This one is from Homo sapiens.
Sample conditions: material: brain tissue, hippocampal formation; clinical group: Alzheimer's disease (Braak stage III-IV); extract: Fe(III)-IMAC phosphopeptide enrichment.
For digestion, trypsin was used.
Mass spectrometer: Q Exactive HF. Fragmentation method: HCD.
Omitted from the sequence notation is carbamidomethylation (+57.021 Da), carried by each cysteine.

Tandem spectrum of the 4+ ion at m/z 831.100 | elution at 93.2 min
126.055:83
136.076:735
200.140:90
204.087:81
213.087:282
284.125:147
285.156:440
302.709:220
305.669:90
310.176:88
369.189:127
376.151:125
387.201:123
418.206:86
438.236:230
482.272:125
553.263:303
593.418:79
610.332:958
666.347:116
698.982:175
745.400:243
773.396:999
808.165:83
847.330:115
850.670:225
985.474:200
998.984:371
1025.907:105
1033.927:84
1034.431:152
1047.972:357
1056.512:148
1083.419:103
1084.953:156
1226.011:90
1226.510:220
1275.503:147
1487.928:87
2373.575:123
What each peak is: [(310.176, "y2"), (438.236, "y4"), (553.263, "y5"), (666.347, "y6"), (369.189, "b3"), (482.272, "b4"), (610.332, "b5"), (305.669, "b5(2+)"), (773.396, "b6"), (387.201, "b6(2+)"), (985.474, "b8"), (1056.512, "b9"), (1033.927, "y18-H2O(2+)"), (1034.431, "y18-NH3(2+)"), (1226.011, "y22-H3PO4(2+)"), (745.400, "a6"), (213.087, "internal-PD"), (284.125, "internal-PDA"), (376.151, "internal-YPD"), (136.076, "imm(Y)"), (1226.510, "y22-H3PO4(2+) 13C")]
Likeliest peptide: RPDIQYPDAT(+79.97)DEDITSHM(+15.99)ESEELN(+0.98)GAYK - 90%
Chemical formula: C136H206N35O58PS
Protein: Osteopontin (SPP1, P10451)
Residues: 176-203
Stretches of unproven order: R1-D3, P7-D8, T10-E22, G25-A26, Y27-K28